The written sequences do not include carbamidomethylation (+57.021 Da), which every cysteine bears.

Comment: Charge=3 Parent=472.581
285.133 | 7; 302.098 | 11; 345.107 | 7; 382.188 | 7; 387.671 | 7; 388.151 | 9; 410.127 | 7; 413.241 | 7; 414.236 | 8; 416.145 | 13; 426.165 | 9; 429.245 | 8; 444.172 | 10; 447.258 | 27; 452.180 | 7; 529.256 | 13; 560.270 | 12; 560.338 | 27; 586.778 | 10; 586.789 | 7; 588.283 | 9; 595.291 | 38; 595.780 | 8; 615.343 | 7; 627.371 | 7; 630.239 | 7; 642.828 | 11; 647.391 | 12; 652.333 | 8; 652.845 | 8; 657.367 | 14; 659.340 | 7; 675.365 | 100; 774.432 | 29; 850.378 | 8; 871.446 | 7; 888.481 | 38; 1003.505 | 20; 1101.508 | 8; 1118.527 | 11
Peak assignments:
  302.098 ADD internal
  413.241 b4
  414.236 DIKG internal
  429.245 y4-18
  444.172 DDNV internal
  447.258 y4
  560.338 y5
  586.778 y11-17^2+
  595.291 y11^2+
  642.828 y12-18^2+
  657.367 y6-18
  675.365 y6
  774.432 y7
  871.446 y8-17
  888.481 y8
  1003.505 y9
  1101.508 y10-17
  1118.527 y10
Putative IDs: {"ILADDNVDIKGDK": 0.99}
PTMs: none
Formula: C60H102N16O23
Calculated monoisotopic mass: 1414.7304 Da
Matched intensity: 68%
Cleavages seen: 8 of 12
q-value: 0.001
Precursor neutral mass: 1414.721 Da
Termini: one end was not made by the enzyme

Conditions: Species of origin: Adineta vaga. The peptides result from digestion with trypsin. Measurements were performed with timsTOF Pro as the instrument.